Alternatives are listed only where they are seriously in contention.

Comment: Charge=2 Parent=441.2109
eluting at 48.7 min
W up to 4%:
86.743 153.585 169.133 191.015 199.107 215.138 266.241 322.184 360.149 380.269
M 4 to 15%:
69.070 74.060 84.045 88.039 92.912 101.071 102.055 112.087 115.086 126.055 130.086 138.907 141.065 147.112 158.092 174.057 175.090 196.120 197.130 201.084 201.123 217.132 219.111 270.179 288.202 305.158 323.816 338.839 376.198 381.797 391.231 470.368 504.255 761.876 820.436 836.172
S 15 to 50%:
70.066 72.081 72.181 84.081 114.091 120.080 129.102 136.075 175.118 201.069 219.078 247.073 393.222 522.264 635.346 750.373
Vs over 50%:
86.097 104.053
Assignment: MDIEAFR, probability 0.99
PTMs: none; Monoisotopic mass: 880.4113 Da; Bond coverage: 6 of 6; Protein's organism: Nitrospira moscoviensis; Measured neutral mass: 880.407 Da; Residues the ladder does not order: none
Assigned peaks: imm(L/I) (86.097); imm(M) (104.053); y1+ (175.118); y4+ (522.264); y5+ (635.346); y3+ (393.222); b2+ (247.073); y6+ (750.373); a2+ (219.078); imm(F) (120.080); y1-NH3+ (158.092); y2-NH3+ (305.158); imm(E-H2O) (84.045); imm(E) (102.055); y4-H2O+ (504.255); imm(D) (88.039); imm(R-NH3) (112.087); y3-NH3+ (376.198); EA internal (201.084); AF internal (219.111); y2+ (322.184)

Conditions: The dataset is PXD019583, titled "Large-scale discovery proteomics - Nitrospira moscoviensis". Sample from Nitrospira moscoviensis. Conditions of this sample: run type: fraction series; strain: M-1; genome: NZ_CP011801.1; material: cells; medium: NOB mineral salts medium with nitrite; setting: membrane bioreactor, steady state; extract: soluble protein fraction, high pH reversed-phase fractionated; fraction: high pH fraction 3. Cleaved with trypsin. Instrument of acquisition: Q Exactive.